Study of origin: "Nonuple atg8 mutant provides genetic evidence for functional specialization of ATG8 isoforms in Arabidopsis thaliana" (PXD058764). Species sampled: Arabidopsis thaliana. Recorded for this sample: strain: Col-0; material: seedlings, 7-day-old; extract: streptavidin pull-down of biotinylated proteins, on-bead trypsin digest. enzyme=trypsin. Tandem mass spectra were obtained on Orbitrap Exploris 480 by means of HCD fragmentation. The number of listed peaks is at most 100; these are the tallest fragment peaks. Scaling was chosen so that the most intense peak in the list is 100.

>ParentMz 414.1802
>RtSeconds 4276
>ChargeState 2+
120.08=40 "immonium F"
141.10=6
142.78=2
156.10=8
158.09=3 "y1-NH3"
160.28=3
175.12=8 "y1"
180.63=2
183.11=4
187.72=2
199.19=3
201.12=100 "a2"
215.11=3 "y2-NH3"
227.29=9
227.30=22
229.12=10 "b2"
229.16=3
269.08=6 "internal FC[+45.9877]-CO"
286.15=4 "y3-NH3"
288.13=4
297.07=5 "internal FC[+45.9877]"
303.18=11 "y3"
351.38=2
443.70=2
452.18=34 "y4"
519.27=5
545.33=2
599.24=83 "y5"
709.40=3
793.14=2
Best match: DIFC[+45.9877]AGR [98%]
Modified residues: methylthio (MMTS) blocking on C4
Molecular formula: C34H54N10O10S2
Precursor mass error: -0.9 ppm
Explained intensity: 78%
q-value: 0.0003
Protein: T-complex protein 1 subunit eta (CCT7, Q9SF16)
Protein's organism: Arabidopsis thaliana
Order not fixed by the main ion series: D1-I2, A5-G6